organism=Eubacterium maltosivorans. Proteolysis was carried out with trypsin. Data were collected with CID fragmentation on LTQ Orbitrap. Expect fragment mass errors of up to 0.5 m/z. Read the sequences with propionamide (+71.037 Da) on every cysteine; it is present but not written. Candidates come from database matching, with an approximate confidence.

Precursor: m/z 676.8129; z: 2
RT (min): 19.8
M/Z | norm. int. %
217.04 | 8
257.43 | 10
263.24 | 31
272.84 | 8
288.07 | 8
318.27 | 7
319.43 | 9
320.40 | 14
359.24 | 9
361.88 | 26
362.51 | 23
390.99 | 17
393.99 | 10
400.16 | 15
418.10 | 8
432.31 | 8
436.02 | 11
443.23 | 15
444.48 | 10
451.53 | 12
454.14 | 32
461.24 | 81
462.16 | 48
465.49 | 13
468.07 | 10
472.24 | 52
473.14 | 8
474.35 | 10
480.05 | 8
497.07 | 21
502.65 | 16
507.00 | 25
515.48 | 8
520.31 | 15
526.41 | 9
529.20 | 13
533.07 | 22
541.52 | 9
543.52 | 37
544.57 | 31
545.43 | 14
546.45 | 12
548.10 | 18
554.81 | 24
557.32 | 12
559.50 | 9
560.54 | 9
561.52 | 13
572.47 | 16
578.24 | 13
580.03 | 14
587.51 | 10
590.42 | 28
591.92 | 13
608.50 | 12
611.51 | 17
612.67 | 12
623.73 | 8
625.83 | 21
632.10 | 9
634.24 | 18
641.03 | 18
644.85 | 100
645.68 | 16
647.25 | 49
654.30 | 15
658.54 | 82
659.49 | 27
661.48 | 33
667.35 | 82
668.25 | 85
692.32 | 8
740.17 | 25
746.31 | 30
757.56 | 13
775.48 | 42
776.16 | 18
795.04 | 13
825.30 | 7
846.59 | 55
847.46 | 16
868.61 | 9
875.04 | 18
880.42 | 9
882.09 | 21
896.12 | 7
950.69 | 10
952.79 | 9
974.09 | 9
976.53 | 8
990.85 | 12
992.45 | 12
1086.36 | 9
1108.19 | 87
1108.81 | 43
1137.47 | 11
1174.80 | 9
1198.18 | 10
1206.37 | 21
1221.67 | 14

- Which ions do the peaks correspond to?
  461.24 y5, 590.42 y6, 661.48 y7, 775.48 y8, 846.59 y9, 1108.81 y11, 1221.67 y12, 611.51 y12²⁺, 578.24 b5, 692.32 b6, 976.53 y10-NH3, 668.25 p-H2O²⁺, 847.46 y9 iso1

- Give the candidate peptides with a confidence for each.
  {"MIDM(ox)ANAEVGSAK": "99%"}

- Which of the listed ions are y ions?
  y5, y6, y7, y8, y9, y11 and y12.

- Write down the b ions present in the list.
  b5 and b6.